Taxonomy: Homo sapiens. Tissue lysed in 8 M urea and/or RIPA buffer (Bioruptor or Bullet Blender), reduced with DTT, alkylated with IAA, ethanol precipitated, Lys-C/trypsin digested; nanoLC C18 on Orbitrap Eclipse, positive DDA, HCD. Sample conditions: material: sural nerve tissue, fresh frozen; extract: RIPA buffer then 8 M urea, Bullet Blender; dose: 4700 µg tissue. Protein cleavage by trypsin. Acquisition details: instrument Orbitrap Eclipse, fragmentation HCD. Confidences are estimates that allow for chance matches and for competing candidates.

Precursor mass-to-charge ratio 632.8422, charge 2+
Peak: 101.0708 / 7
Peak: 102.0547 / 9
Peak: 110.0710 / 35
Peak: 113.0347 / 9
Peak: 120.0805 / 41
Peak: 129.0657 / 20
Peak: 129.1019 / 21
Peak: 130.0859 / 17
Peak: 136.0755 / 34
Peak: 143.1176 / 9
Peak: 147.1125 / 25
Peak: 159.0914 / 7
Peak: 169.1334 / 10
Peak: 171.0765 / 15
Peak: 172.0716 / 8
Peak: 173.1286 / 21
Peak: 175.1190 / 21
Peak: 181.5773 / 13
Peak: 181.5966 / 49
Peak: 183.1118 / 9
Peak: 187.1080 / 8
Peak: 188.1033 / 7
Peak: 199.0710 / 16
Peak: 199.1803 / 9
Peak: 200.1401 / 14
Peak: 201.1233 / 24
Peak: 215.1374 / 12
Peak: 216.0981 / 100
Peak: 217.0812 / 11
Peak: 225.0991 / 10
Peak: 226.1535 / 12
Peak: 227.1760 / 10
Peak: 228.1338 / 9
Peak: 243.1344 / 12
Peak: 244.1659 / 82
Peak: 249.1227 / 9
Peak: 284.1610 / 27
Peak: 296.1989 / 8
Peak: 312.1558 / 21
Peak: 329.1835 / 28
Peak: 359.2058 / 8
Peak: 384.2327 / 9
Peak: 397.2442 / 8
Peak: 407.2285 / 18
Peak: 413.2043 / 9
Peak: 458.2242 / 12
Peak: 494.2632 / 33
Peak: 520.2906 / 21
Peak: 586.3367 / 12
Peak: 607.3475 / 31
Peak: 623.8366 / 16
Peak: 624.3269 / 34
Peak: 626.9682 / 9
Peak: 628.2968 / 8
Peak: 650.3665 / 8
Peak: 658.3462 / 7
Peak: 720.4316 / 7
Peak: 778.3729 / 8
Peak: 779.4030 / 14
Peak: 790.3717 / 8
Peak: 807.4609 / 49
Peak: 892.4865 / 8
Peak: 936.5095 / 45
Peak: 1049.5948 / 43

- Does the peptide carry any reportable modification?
  No modification to report.

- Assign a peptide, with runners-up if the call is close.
  1. TNLESILSYPK | near certain

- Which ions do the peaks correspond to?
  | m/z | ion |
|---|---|
| 216.10 | b2 |
| 244.17 | y2 |
| 807.46 | y7 |
| 936.51 | y8 |
| 1049.59 | y9 |
| 136.08 | Y immonium |
| 624.33 | p-NH3^2 |
| 494.26 | y4 |
| 607.35 | y5 |
| 329.18 | b3 |
| 147.11 | y1 |
| 201.12 | internal SI |
| 129.10 | y1-H2O |
| 312.16 | b3-NH3 |
| 173.13 | internal SI-CO |
| 407.23 | y3 |
| 130.09 | y1-NH3 |
| 623.84 | p-H2O^2 |
| 199.07 | b2-NH3 |
| 200.14 | internal NL-CO |
| 458.22 | b4 |
| 226.15 | y2-H2O |
| 243.13 | internal LE |
| 217.08 | internal ES |
| 227.18 | internal IL |
| 183.11 | internal SI-H2O |
| 199.18 | internal IL-CO |
| 102.05 | E immonium |
| 228.13 | internal NL |
| 720.43 | y6 |
| 188.10 | a2 |
| 658.35 | b6 |

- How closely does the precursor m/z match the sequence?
  We calculate m/z 632.8428, so the error is -1.0 ppm.

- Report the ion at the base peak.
  m/z 216.0981 is due to b2, that is, the first 2 residues (TN), charge 1+.

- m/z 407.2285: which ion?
  At m/z 407.2285: y3, corresponding to the last 3 residues (YPK), charge 1+.